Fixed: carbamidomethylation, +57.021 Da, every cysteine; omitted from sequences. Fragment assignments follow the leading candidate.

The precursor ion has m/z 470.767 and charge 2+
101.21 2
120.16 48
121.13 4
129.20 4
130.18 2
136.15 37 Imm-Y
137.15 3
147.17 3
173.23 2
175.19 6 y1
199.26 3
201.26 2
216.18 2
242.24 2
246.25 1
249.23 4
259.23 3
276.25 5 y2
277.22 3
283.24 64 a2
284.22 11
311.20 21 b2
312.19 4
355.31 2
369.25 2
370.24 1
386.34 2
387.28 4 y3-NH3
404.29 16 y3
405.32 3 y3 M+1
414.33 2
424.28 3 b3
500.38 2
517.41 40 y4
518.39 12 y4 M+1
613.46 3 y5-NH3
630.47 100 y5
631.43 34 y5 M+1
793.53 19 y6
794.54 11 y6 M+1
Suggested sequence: FYLLQTR
Confidence: 99%
Other candidates: none close
Mods: none; Elemental formula: C45H69N11O11; Explained intensity: 77%; Backbone bonds with an ion: 6 of 6; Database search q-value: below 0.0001; Protein match: pyruvate, phosphate dikinase (Nmar_0951, A9A2D6); Location: 334-340; Taxon: Nitrosopumilus maritimus; Precursor neutral mass: 939.519 Da

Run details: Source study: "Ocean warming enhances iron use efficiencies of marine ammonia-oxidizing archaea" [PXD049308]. The sample material stems from Nitrosopumilus maritimus SCM1. Sample details: strain: SCM1; material: whole cells; medium: trace metal clean medium with 1 mM ammonia. The protease here was trypsin. What were the spectra measured on? Orbitrap Fusion. MS2 resolution: low (0.5 m/z tolerance).